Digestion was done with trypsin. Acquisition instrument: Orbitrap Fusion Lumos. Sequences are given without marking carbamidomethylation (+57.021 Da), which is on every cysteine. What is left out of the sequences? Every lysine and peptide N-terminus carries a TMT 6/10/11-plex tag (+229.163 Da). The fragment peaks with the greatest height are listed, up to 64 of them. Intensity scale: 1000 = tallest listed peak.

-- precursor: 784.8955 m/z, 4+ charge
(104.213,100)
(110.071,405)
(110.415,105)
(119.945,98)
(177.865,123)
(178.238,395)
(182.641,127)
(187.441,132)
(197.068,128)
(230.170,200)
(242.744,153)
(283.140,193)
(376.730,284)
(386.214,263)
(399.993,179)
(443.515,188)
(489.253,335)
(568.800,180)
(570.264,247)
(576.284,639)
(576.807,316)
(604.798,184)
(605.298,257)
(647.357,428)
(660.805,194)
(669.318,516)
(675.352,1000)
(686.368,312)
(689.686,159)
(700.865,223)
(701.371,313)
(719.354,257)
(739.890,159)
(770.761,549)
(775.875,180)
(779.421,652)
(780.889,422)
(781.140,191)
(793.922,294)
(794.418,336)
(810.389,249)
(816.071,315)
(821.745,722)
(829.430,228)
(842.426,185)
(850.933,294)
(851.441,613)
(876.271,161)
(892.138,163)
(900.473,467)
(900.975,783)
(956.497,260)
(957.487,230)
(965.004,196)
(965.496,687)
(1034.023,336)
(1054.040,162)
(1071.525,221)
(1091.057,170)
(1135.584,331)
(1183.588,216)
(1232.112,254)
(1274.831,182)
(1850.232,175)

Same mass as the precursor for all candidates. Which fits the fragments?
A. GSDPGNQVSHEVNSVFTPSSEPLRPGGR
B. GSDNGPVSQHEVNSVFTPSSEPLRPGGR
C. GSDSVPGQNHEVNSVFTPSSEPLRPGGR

(C)
Matching b and y ions: 13 for A, 13 for B and 17 for C.

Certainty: near certain
Annotation:
m/z 110.07: imm(H)
m/z 230.17: whole tag
m/z 283.14: int(PGQ)
m/z 376.73: y7++
m/z 386.21: y4
m/z 489.25: b3
m/z 576.28: b4
m/z 576.81: y11++
m/z 604.80: b10++
m/z 605.30: b10++ isotope
m/z 647.36: a5
m/z 660.81: b11-NH3++
m/z 669.32: b11++
m/z 675.35: b5
m/z 700.87: y13++
m/z 701.37: y13++ isotope
m/z 775.88: b13++
m/z 793.92: y15++
m/z 794.42: y15++ isotope
m/z 810.39: b14-H2O++
m/z 829.43: b7
m/z 842.43: y16-NH3++
m/z 850.93: y16++
m/z 900.47: y17++
m/z 900.98: y17++ isotope
m/z 956.50: y18-NH3++
m/z 957.49: b8
m/z 965.00: y18++
m/z 1071.53: b9
m/z 1135.58: y11-NH3